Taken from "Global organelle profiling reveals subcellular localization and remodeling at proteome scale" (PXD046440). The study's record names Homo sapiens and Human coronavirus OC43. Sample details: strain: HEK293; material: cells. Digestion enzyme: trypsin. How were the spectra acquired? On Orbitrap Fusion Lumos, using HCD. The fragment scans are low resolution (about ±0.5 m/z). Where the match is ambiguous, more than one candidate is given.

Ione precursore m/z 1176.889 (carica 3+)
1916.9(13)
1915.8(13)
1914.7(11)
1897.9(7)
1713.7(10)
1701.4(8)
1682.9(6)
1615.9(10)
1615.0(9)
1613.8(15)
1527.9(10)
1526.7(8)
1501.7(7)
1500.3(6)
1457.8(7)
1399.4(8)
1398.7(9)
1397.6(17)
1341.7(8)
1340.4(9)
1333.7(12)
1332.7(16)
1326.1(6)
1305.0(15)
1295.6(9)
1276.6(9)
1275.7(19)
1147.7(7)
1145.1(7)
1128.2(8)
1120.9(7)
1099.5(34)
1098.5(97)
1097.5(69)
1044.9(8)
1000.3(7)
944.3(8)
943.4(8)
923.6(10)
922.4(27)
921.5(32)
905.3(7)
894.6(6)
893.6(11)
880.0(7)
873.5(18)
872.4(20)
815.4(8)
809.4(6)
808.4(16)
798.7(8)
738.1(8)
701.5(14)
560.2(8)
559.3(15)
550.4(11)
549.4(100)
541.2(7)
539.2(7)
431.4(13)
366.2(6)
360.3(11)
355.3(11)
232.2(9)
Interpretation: ESPRPLQ(+0.98)LPGAEGPAISDGEEGGGEPGAGGGAAGAAGAGR (possible) / ESPRPLQLPGAEGPAISDGEEGGGEPGAGGGAAGAAGAGR selected as M+1 (possible)
Protein: La-related protein 1 (LARP1, Q6PKG0)
Protein's organism: Homo sapiens
Observed mass: 3527.645 Da
Explained peaks, taking the likeliest candidate:
y2: 232.2
y4: 360.3
y5: 431.4
y7-18: 541.2
y15^2 or b5-18: 549.4
y7: 559.3
y9: 701.5
b16^2: 808.4
y11: 815.4
y12: 872.4
y13: 943.4
y14: 1000.3
y15: 1097.5
y27^2: 1098.5
b11: 1147.7
y18: 1340.4
y19: 1397.6
y19 M+1: 1398.7
b15: 1501.7
y20: 1526.7
b37^2: 1613.8
y24-17: 1897.9
y24: 1914.7
y24 M+1: 1915.8